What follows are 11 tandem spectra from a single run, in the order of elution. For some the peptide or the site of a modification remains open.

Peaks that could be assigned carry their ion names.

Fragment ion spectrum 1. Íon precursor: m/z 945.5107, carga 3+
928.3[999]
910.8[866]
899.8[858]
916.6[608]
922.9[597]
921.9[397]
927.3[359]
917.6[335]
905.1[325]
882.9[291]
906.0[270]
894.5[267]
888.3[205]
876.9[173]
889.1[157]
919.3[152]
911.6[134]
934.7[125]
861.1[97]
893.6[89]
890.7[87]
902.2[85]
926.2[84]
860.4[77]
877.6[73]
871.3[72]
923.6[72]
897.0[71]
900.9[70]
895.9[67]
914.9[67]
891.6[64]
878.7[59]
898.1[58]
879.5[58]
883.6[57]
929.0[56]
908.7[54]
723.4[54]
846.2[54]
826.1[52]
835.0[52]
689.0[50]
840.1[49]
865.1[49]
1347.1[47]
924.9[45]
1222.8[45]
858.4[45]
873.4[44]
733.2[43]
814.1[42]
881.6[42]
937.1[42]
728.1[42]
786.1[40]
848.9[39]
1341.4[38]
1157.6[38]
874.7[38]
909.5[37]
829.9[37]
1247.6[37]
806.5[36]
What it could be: no peptide assigned

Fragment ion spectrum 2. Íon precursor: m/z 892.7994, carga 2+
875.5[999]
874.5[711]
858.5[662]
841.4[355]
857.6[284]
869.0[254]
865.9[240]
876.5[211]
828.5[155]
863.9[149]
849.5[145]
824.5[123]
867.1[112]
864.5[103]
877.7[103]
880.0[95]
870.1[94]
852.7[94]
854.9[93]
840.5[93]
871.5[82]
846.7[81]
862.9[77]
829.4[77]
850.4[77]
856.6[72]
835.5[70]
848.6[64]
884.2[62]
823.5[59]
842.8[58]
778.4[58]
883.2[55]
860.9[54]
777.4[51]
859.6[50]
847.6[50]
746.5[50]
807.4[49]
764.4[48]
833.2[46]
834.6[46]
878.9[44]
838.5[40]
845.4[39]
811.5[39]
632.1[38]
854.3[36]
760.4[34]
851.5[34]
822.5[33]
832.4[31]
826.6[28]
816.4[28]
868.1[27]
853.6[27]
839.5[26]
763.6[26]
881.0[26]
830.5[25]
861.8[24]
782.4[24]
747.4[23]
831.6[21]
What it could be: no confident match

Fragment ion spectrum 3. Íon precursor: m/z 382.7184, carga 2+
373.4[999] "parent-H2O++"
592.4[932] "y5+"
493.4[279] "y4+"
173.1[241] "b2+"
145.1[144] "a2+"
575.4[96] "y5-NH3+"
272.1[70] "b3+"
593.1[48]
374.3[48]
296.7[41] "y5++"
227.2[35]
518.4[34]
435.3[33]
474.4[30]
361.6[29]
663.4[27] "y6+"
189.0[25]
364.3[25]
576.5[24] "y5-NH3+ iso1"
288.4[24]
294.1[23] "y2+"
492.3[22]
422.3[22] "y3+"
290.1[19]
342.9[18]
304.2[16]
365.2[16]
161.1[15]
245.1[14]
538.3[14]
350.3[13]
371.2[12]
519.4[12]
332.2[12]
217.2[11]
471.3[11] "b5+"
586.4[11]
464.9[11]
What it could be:
  TAVAQFK, 0.80

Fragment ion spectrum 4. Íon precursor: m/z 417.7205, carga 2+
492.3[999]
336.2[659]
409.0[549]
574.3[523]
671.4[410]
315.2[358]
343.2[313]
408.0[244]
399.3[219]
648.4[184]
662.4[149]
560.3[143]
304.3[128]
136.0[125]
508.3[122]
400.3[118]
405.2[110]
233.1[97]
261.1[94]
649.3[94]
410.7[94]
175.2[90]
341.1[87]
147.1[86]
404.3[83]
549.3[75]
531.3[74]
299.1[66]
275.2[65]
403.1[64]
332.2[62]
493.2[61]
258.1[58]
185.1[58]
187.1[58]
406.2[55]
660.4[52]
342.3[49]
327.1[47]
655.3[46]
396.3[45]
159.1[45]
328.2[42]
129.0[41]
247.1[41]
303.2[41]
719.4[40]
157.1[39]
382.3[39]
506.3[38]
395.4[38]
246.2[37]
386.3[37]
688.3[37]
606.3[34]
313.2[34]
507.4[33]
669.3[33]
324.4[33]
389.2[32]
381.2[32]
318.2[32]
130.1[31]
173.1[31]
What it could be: no peptide assigned

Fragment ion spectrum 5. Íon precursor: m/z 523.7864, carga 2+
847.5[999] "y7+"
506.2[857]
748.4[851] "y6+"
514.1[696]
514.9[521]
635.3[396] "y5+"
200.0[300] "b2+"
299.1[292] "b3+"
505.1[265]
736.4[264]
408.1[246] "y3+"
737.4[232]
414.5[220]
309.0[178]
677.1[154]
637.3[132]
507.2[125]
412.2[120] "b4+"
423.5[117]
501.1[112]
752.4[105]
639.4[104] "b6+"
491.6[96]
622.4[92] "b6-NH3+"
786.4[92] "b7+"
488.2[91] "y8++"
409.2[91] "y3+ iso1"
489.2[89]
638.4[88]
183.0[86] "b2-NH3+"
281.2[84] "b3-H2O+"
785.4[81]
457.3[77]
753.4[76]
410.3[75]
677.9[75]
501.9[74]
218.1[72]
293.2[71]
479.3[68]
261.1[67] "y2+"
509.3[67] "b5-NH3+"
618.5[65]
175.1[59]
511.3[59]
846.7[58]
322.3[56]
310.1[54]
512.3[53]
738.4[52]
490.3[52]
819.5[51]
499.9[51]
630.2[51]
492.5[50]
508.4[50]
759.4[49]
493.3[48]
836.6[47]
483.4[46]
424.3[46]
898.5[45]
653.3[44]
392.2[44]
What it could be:
  AQVLNLM[Oxidation]NK, 0.95
Formula: C44H79N13O14S; Theoretical neutral mass: 1045.5590 Da; Protein: Oligopeptide transport system ATP-binding protein (SAMN02745229_00299, A0A1M5QFV2); Residues: 211-219; Taxon: Butyrivibrio fibrisolvens

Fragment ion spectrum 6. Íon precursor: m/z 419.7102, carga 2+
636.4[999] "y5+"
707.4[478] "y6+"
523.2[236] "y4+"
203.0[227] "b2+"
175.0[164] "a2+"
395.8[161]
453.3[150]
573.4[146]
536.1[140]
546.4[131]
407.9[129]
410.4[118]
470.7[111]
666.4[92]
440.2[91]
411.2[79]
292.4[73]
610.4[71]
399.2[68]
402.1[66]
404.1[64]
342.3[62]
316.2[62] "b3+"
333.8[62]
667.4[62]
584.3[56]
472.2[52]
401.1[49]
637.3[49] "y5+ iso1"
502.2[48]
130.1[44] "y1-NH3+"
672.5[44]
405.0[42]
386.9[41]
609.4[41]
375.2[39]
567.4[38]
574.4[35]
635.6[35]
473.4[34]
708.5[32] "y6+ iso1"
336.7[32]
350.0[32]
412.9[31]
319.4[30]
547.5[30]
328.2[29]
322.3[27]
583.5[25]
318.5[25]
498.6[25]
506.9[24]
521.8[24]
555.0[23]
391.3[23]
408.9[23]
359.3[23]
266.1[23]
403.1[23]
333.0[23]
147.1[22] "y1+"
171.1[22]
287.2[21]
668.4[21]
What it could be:
  MAIDNFK, 0.75

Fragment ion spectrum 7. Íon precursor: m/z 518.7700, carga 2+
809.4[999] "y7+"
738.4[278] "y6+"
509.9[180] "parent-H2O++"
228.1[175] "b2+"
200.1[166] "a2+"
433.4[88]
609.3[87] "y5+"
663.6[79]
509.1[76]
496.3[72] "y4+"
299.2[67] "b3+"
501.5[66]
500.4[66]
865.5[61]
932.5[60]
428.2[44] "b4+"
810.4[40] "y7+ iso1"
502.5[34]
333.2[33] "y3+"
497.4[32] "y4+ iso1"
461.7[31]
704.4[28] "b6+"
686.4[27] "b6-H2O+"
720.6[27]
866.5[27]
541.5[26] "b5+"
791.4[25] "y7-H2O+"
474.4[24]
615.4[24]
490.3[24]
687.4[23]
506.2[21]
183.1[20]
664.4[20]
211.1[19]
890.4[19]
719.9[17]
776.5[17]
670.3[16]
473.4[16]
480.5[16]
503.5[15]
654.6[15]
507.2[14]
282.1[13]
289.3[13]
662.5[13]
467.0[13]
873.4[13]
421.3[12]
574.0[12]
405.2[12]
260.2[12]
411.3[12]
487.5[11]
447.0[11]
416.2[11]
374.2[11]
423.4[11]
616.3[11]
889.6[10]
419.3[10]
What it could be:
  NLAEIYGEK, 0.98
Formula: C46H73N11O16; Theoretical neutral mass: 1035.5237 Da; Protein: Peptidase T (pepT, A0A1M5WM94); Residues: 737-745; Taxon: Butyrivibrio fibrisolvens

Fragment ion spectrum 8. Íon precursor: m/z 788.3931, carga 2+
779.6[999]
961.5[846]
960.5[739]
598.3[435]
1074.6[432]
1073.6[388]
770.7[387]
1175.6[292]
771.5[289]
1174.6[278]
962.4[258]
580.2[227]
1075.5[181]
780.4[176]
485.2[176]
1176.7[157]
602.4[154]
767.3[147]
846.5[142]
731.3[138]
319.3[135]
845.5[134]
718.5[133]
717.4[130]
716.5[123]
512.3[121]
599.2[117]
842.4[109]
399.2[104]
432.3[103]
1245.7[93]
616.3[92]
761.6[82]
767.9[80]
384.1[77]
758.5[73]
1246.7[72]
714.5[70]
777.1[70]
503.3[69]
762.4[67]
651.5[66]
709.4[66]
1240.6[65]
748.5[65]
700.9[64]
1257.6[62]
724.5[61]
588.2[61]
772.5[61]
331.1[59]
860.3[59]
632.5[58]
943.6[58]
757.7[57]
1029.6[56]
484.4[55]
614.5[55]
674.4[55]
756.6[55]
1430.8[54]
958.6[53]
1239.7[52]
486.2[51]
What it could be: unknown

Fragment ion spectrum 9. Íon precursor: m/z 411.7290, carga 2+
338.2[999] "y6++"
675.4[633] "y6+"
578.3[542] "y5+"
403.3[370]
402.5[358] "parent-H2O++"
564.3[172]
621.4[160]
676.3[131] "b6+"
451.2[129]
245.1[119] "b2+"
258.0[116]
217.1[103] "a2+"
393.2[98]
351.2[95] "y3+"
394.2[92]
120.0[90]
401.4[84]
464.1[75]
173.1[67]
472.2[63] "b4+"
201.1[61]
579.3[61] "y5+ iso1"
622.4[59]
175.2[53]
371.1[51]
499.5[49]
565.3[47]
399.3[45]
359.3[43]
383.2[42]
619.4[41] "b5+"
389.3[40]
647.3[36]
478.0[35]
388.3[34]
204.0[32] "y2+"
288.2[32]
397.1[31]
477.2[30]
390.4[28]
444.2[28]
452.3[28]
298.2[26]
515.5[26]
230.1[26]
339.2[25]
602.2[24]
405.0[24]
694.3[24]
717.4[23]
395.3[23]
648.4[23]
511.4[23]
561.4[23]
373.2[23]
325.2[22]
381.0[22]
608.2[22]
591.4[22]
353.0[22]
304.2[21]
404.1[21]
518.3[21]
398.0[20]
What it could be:
  FPNLFGK, 0.95
Formula: C41H59N9O9; Theoretical neutral mass: 821.4436 Da

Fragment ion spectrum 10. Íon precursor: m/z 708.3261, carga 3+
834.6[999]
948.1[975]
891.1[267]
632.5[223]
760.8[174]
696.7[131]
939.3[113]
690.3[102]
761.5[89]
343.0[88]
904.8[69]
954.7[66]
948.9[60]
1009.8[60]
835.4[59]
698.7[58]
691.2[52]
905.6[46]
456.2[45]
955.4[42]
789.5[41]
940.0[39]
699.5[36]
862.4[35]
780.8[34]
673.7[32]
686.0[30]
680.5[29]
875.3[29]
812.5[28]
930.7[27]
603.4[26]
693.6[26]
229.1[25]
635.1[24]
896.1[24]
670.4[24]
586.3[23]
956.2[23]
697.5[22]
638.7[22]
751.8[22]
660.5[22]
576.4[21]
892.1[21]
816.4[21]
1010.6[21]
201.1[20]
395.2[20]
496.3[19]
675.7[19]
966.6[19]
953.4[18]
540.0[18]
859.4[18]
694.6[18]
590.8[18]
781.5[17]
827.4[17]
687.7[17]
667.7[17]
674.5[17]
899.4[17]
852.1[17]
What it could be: unidentified

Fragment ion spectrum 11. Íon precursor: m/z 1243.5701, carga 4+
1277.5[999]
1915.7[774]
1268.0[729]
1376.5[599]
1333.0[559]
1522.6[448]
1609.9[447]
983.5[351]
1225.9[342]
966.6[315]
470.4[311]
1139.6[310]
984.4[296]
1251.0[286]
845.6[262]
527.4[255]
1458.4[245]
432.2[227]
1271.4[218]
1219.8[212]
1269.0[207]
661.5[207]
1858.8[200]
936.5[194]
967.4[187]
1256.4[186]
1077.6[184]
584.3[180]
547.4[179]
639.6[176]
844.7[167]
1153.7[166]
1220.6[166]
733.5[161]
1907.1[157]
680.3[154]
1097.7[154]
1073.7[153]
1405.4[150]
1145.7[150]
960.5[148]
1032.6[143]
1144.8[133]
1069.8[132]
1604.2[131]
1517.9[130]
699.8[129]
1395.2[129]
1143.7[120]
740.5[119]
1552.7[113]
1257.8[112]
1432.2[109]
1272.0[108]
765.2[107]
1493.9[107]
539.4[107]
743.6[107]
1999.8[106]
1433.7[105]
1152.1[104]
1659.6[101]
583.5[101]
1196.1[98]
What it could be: not identified

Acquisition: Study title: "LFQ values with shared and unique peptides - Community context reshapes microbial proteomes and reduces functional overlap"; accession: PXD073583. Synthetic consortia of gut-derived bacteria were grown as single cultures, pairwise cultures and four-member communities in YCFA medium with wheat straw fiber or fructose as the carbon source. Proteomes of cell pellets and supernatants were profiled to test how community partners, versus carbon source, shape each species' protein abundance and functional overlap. Cell pellets sonicated, proteins separated by SDS-PAGE with in-gel digestion, or S-Trap plus basic pH reversed-phase fractionation for pairwise pellets; supernatants enriched with StrataClean beads then gel. C18 nanoLC, CID data-dependent MS/MS on LTQ Orbitrap, Velos Pro or Elite. Sample conditions: medium: YCFA medium. The digesting enzyme was trypsin. Ions fragmented via CID. Expect fragment mass errors of up to 0.5 m/z.